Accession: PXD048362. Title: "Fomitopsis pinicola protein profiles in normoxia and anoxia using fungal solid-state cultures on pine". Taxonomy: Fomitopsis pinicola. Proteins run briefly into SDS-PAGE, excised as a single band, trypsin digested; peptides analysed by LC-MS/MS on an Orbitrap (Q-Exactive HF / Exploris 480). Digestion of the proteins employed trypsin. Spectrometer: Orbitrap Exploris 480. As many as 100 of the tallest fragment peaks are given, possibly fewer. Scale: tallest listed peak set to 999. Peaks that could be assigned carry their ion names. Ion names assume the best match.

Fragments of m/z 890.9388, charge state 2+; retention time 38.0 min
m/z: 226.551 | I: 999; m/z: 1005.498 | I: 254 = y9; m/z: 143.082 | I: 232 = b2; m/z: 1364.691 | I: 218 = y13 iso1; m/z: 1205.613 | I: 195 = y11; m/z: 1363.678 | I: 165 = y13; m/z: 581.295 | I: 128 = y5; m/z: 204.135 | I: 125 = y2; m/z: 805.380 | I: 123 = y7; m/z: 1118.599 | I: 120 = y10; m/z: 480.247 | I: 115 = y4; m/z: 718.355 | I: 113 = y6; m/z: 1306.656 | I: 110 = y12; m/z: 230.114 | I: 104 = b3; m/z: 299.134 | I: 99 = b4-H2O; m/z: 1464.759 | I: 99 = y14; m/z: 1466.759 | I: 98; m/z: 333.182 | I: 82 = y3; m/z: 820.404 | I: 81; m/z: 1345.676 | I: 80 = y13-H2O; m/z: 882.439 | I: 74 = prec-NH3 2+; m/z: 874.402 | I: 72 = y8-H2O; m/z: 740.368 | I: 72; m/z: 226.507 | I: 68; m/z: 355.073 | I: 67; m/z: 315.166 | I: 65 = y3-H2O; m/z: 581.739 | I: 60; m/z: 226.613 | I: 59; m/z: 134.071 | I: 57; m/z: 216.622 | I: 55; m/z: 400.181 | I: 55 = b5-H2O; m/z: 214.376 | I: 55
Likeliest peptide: AASSTGTSLISSHTFEGK (confident)
Modifications: none; Elemental formula: C75H121N21O29; Calculated mass: 1779.8639 Da; Intensity explained: 61%; Bond coverage: 14 of 17; Protein: Uncharacterized protein (FOMPIDRAFT_1023367, S8EDJ6); Precursor neutral mass: 1779.863 Da; Termini: one end was not made by the enzyme